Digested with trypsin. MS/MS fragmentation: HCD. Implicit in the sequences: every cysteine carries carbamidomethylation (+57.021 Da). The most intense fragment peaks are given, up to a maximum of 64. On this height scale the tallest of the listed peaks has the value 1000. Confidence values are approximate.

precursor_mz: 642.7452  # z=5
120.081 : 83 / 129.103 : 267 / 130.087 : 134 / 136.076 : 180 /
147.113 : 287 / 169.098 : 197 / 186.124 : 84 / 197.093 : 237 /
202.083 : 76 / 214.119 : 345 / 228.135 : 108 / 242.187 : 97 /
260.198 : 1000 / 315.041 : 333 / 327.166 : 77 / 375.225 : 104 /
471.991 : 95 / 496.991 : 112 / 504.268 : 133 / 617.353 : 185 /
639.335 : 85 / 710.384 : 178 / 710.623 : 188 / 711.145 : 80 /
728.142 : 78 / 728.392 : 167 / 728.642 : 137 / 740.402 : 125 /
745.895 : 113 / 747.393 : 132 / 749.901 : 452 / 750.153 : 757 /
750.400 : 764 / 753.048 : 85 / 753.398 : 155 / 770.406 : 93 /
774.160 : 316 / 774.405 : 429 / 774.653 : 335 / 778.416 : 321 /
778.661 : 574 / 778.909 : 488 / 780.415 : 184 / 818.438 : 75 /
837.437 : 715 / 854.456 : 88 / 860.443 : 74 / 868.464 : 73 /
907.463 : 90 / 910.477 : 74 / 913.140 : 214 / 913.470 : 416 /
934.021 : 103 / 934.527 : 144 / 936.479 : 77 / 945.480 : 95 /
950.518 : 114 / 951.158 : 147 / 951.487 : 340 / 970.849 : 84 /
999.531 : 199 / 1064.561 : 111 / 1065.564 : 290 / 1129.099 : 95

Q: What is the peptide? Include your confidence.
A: VNSAQRTPVQMMYLREKLNIGYIEDLK - high, 99%

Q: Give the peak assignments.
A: 129.10 y1-H2O; 130.09 y1-NH3; 136.08 imm Y; 147.11 y1; 186.12 a2; 197.09 b2-NH3; 214.12 b2; 242.19 y2-H2O; 260.20 y2; 375.23 y3; 504.27 y4; 617.35 y5; 639.34 precursor-NH3 5+; 710.38 y17 3+; 780.42 y6; 818.44 y20 3+; 837.44 y7; 854.46 b8; 934.02 y15 2+; 934.53 y15 2+ isotope; 950.52 y8; 1064.56 y9; 1129.10 y18 2+

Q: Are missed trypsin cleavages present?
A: 3; cleavage was missed after R6, R15 and K17.

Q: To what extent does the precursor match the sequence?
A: Calculated m/z 642.7420 implies an error of +5.0 ppm.

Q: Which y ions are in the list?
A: y1, y2, y3, y4, y5, y6, y7, y8, y9, y15, y17, y18 and y20.